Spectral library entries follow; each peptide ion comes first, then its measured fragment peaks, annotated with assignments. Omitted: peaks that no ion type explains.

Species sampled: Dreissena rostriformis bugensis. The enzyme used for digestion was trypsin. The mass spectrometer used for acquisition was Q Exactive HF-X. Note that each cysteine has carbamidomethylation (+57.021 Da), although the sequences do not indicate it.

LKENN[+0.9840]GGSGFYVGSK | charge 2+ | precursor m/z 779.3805
120.080 3 immonium F
129.102 100 y1-H2O+
130.086 4 y1-NH3+
136.075 11 immonium Y
147.113 13 y1+
225.159 3 b2-NH3+
234.145 8 y2+
242.185 18 b2+
273.156 3 y3-H2O+
291.166 34 y3+
353.218 4 b3-H2O+
371.229 16 b3+
372.227 4 y4-H2O+
390.235 17 y4+
487.213 4 int KENN[+0.9840]
535.288 4 y5-H2O+
553.296 10 y5+
583.278 3 b5-NH3+
600.292 10 b5+
714.318 3 y14-NH3++
722.836 11 y14++
757.390 10 y7+
770.874 3 parent-NH3++
844.412 5 y8+
901.440 9 y9+
940.442 3 y10-H2O+
958.462 38 y10+
1005.450 4 b10+
1055.462 3 y11-H2O+
1073.487 18 y11+
1168.519 4 b11+
1170.495 3 y12-NH3+
1187.528 13 y12+
1298.561 6 y13-H2O+
1299.547 6 y13-NH3+
1316.567 15 y13+
Assignment confidence: 99%

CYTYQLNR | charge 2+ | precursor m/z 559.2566
101.071 13 immonium Q
133.043 27 a1+
136.076 35 immonium Y
175.119 40 y1+
272.135 8 y2-NH3+
289.162 10 y2+
296.107 100 a2+
324.102 15 b2+
385.219 8 y3-NH3+
402.247 25 y3+
407.138 10 b3-H2O+
425.149 13 b3+
513.278 9 y4-NH3+
530.304 30 y4+
693.368 42 y5+
776.409 6 y6-H2O+
777.391 7 y6-NH3+
794.414 85 y6+
957.482 12 y7+
Assignment confidence: 99%

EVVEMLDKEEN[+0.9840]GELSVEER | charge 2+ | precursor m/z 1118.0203
175.119 26 y1+
201.124 27 a2+
229.119 76 b2+
244.128 7 int DK
304.161 32 y2+
310.176 21 b3-H2O+
328.188 20 b3+
360.159 20 int VEM
429.232 7 a4+
433.203 17 y3+
439.218 22 b4-H2O+
457.229 53 b4+
489.199 16 int EMLD
532.272 6 y4+
570.257 8 b5-H2O+
588.270 29 b5+
602.284 9 y5-NH3+
619.305 23 y5+
701.344 12 b6+
710.331 16 y12++
732.392 22 y6+
767.845 8 y13++
816.378 5 b7+
824.390 7 y14++
889.910 17 y15++
918.452 100 y8+
954.436 14 y16++
1003.964 19 y17++
1015.464 7 y9-H2O+
1033.480 57 y9+
1055.516 9 b9-H2O+
1073.516 13 b9+
1109.025 40 parent-H2O++
1144.507 5 y10-H2O+
1162.526 44 y10+
1202.566 13 b10+
1273.557 6 y11-H2O+
1291.568 48 y11+
1317.586 15 b11+
1419.663 34 y12+
1517.672 5 y13-NH3+
1534.696 32 y13+
1647.786 19 y14+
1778.801 7 y15+
Assignment confidence: 99%